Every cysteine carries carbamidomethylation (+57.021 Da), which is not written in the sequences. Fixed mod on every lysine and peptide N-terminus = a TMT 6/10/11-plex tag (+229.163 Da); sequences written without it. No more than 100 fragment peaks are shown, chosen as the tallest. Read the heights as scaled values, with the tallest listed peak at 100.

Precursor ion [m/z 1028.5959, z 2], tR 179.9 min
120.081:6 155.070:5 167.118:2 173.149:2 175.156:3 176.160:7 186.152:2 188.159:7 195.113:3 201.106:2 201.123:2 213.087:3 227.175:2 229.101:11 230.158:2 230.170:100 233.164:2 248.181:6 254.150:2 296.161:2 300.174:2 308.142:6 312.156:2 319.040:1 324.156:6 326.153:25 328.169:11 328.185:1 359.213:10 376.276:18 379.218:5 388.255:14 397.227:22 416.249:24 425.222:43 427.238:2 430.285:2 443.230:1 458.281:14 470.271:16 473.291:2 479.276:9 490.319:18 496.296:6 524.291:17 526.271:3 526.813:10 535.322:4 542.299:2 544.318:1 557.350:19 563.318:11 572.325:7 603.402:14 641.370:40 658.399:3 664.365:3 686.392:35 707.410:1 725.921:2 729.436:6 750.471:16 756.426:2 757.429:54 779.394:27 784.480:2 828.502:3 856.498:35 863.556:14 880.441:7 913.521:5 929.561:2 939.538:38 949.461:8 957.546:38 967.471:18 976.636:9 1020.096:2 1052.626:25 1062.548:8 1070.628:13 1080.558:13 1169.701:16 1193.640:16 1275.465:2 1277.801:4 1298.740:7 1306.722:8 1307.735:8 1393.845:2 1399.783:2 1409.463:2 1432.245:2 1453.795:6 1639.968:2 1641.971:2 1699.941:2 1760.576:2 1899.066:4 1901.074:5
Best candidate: WFTDTSIILFLNK
How sure: confident, 99%
Modified residues: only the fixed ones | Theoretical neutral mass: 2055.1810 Da | Backbone bonds with an ion: 12 of 12 | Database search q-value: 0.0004 | Precursor neutral mass: 2055.177 Da | Stretches of unproven order: none
Interpreted peaks:
y1 376.28
y2 490.32
y3 603.40
y4 750.47
y5 863.56
y6 976.64
y9 1277.80
b1 416.25
b2 563.32
b3 664.37
b4 779.39
b5 880.44
b6 967.47
b7 1080.56
b8 1193.64
b9 1306.72
b10 1453.80
y2-NH3 473.29
b6-H2O 949.46
b7-H2O 1062.55
a1 388.26
a2 535.32
imm(F) 120.08
cleaved tag 230.17
b9 iso1 1307.74

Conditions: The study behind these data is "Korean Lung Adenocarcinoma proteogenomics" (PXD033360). The sample material stems from Homo sapiens. Sample conditions: material: lung tissue; clinical group: never-smoker lung adenocarcinoma without EGFR or ALK alteration; extract: tryptic peptides, high-pH reversed-phase fraction, global proteome; fraction: 6. The protease used was trypsin. Setup: Q Exactive, HCD.